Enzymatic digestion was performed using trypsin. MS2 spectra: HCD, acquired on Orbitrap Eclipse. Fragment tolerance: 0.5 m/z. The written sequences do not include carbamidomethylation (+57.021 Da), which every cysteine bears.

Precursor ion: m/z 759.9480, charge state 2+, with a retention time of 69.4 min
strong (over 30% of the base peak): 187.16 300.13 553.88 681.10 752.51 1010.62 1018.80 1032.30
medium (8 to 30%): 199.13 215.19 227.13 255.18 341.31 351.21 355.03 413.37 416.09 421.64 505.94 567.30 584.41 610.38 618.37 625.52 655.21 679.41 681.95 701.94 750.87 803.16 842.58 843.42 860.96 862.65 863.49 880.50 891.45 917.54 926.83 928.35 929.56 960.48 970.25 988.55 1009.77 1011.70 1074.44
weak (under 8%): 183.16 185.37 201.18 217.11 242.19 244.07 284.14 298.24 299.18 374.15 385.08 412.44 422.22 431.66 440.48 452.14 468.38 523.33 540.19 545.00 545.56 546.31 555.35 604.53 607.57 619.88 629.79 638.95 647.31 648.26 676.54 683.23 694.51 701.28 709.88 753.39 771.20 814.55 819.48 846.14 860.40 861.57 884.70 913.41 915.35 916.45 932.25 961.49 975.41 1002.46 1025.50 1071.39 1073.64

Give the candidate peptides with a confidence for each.
SVLLPEQPAPALGVK
Posterior probability: 0.99

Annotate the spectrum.
b(2) 187.16
b(3) 300.13
b(4) 413.37
y(4) 416.09
y(11)^2 553.88
y(6)-17 567.30
y(6) 584.41
y(12)^2 610.38
y(7) 655.21
precursor-18^2 750.87
y(8) 752.51
y(8)+i 753.39
y(9)-17 863.49
y(9) 880.50
b(9)-18 917.54
y(10) 1009.77

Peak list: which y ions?
y4, y6, y7, y8, y9, y10, y11 and y12.

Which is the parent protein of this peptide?
Transducin beta-like protein 3 (Tbl3, Q8C4J7), residues 242 to 256.

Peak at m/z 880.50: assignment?
Ion y(9) is the peak at m/z 880.50: the last 9 residues (QPAPALGVK), charge 1+.